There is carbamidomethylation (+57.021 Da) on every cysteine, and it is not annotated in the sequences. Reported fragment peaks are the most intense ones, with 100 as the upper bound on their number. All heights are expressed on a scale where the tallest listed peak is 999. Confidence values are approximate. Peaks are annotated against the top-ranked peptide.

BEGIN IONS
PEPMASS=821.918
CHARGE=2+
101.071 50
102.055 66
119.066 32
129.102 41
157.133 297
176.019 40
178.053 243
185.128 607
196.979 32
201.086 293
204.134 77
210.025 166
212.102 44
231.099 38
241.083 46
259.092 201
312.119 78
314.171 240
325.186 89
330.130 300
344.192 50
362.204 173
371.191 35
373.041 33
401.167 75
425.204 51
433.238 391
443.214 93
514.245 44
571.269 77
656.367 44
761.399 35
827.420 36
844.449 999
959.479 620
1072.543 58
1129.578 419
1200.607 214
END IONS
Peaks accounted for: 844.449 y9, 959.479 y10, 185.128 b2, 1129.578 y12, 433.238 y5, 330.130 internal AEE, 157.133 a2, 201.086 internal AE, 314.171 b3, 1200.607 y13, 259.092 internal EE, 362.204 y4, 443.214 b4, 312.119 internal AEE-H2O, 571.269 b6, 204.134 y2, 401.167 internal AEEA, 102.055 immonium E, 1072.543 y11, 425.204 b4-H2O, 344.192 y4-H2O, 241.083 internal EE-H2O, 212.102 internal PN, 514.245 b5, 129.102 y1-H2O, 231.099 internal EE-CO, 827.420 y9-NH3, 371.191 internal EAGI
Best candidate: LAEEAGIDPNSIAGTGK
Conf.: 99%
PTMs: none
Formula: C69H115N19O27
Calculated monoisotopic mass: 1641.8210 Da
Intensity explained: 88%
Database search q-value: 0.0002
Precursor neutral mass: 1641.821 Da
Order taken from the database: L1-A2, P9-I12, G14-T15, G16-K17

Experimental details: Cleaved with trypsin. The data come from Orbitrap Fusion. Peaks come from MaxQuant's processed lists, in which most multiply charged fragments are given as 1+.